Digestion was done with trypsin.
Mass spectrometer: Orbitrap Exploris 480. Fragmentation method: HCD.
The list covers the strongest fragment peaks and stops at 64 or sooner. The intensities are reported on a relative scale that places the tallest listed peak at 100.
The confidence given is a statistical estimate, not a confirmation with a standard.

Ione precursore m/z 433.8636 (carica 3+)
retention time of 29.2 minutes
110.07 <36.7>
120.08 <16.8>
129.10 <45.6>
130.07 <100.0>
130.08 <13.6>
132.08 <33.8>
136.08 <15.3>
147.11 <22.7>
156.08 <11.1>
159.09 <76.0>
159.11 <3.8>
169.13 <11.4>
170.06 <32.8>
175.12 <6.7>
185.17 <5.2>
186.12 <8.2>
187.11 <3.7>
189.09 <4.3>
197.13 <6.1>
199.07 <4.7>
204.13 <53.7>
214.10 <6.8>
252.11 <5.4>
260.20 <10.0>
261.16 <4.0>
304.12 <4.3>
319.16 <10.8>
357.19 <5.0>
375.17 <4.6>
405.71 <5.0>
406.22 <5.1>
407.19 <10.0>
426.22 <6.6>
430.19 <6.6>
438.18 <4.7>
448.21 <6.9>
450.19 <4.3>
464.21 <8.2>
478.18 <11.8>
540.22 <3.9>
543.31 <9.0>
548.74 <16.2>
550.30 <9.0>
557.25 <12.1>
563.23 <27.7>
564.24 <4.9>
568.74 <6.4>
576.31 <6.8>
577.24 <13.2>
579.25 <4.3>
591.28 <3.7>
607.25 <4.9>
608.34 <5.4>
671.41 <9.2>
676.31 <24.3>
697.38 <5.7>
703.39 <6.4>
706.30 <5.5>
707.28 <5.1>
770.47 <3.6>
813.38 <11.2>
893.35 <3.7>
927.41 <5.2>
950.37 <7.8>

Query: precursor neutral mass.
1298.569 Da, i.e. (m/z − 1.00728) × 3.

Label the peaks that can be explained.
| m/z | ion |
|---|---|
| 147.11 | y_1 +K |
| 204.13 | y_2 +G |
| 319.16 | y_3 +D |
| 448.21 | y_4 +E |
| 563.23 | y_5 +D |
| 676.31 | y_6 +I |
| 813.38 | y_7 +H |
| 407.19 | y_7 2+ |
| 927.41 | y_8 +N |
| 464.21 | y_8 2+ |
| 557.25 | y_9 2+ +W |
| 548.74 | b_8 2+ |
| 577.24 | b_9 2+ +G |
| 129.10 | y_1-H2O |
| 130.08 | y_1-NH3 |
| 186.12 | y_2-H2O |
| 187.11 | y_2-NH3 |
| 430.19 | y_4-H2O |
| 607.25 | b_4-NH3 |
| 304.12 | b_4-NH3 2+ |
| 540.22 | b_8-NH3 2+ |
| 252.11 | internal NH |
| 438.18 | internal WNH |
| 110.07 | imm(H) |
| 159.09 | imm(W) |

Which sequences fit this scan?
WWNHIDEDGK
Certainty: near certain

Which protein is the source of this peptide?
Golgi apparatus membrane protein TVP23 homolog B (Tvp23b, Q9D8T4), residues 92 to 101.

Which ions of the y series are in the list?
y1, y2, y3, y4, y5, y6, y7, y8 and y9.